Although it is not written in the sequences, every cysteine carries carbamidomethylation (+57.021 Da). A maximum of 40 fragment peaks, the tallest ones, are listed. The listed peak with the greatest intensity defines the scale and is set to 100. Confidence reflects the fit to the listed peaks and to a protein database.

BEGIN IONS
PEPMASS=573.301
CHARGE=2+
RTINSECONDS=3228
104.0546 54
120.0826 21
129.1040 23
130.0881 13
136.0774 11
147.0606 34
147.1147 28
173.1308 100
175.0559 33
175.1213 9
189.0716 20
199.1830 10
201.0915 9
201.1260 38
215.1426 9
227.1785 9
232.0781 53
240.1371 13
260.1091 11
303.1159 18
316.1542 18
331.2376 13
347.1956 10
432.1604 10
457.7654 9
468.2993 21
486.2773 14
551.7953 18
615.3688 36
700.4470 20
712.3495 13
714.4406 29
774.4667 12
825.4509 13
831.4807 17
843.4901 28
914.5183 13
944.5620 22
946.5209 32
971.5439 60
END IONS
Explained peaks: 147.1147 (y1 +K), 331.2376 (y3 +AL), 468.2993 (y4 +H), 615.3688 (y5 +F), 714.4406 (y6 +V), 843.4901 (y7 +E), 914.5183 (y8 +A), 457.7654 (y8 2+), 971.5439 (y9 +G), 486.2773 (y9 2+), 175.0559 (b1 +(carb)-M), 232.0781 (b2 +G), 303.1159 (b3 +A), 432.1604 (b4 +E), 129.1040 (y1-H2O), 130.0881 (y1-NH3), 147.0606 (a1), 201.0915 (int. AE), 104.0546 (Imm-M), 120.0826 (Imm-F)
Match: (carb)-MGAEVFHALK (confidence 90%)
Modifications: carbamylation on the N-terminus; Calculated monoisotopic mass: 1144.5699 Da; Share of listed intensity explained: 56%; Protein match: Enolase (eno, A0AAW9JYH5); Residues: 181-190; Species: Carnobacterium maltaromaticum; Neutral mass: 1144.587 Da; Stretches of unproven order: A8-L9

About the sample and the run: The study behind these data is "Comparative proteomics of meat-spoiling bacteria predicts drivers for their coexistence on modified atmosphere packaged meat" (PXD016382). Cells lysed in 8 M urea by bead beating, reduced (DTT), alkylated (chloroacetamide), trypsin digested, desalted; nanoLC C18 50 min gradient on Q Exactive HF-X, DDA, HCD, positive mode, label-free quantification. Sample details: material: bacterial cells; medium: meat simulation medium; time: exponential growth phase. Enzyme: trypsin. Recorded with HCD fragmentation (instrument: Q Exactive HF-X).